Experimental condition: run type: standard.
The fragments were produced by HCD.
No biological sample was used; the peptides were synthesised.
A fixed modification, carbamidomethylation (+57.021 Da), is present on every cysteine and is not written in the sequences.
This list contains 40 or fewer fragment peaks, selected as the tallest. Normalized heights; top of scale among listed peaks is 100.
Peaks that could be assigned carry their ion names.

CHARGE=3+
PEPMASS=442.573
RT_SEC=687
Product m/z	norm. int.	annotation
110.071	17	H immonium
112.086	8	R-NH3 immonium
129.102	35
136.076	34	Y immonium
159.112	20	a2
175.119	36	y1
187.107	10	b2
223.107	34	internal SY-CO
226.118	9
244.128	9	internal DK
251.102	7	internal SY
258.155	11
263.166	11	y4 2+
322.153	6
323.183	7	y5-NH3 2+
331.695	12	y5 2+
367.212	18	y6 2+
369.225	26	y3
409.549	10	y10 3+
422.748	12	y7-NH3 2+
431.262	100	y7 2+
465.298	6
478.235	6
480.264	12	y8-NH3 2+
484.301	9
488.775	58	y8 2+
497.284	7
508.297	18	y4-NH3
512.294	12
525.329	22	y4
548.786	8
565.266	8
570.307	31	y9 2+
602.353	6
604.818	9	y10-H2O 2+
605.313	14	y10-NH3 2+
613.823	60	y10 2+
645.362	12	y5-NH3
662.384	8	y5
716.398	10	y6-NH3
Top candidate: VSYDKAHRPPR - very high, 99%
Elemental formula: C58H92N20O16; Explained intensity: 84%; Neutral mass: 1324.697 Da; Residues the ladder does not order: none